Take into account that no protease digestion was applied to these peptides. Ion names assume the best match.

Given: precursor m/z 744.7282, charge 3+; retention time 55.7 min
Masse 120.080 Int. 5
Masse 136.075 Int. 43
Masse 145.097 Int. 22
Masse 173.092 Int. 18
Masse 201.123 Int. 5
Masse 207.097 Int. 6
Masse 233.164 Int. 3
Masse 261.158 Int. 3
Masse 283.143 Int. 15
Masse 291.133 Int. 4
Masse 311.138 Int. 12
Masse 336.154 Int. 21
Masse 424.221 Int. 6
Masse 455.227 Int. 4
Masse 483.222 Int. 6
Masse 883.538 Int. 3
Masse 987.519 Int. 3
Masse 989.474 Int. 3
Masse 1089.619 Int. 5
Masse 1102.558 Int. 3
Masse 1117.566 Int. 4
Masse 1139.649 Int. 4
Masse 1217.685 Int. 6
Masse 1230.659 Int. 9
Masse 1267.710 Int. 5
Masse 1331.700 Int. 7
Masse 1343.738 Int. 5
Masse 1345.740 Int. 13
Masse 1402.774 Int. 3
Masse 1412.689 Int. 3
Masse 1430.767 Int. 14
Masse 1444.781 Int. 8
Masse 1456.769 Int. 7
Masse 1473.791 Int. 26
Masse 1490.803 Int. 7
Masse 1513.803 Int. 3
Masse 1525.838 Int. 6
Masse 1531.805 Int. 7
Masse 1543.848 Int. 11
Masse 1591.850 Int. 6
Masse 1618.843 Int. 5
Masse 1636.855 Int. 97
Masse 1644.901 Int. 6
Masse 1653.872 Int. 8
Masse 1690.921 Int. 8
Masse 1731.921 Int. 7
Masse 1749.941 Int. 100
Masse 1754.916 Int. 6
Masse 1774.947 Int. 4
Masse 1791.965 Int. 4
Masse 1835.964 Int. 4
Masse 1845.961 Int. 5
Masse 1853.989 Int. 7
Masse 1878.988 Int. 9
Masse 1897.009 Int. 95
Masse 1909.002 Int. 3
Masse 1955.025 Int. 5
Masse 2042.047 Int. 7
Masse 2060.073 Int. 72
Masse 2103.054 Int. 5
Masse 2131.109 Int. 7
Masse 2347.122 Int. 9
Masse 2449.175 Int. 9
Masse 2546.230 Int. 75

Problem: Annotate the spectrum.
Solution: 120.080 = Imm-F, 136.075 = Imm-Y, 145.097 = a2, 173.092 = b2, 201.123 = TV internal, 207.097 = y2, 233.164 = FL-CO internal, 261.158 = FL internal, 283.143 = YF-CO internal, 311.138 = YF internal, 336.154 = b3, 424.221 = YFL internal, 455.227 = a4, 483.222 = b4, 1089.619 = y10, 1217.685 = y11, 1345.740 = y12, 1456.769 = y13-NH3, 1473.791 = y13, 1618.843 = y14-H2O, 1636.855 = y14, 1731.921 = y15-H2O, 1749.941 = y15, 1878.988 = y16-H2O, 1897.009 = y16, 1909.002 = b16-H2O, 2042.047 = y17-H2O, 2060.073 = y17, 2131.109 = y18

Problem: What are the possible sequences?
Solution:
* TAYFLYQQQGRLDKLTVTS | very high, 99%

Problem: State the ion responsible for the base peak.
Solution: The ion at m/z 1749.941 is y15, corresponding to the last 15 residues (LYQQQGRLDKLTVTS), charge 1+.

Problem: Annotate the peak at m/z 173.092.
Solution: It is b2 at m/z 173.092: the first 2 residues (TA), charge 1+.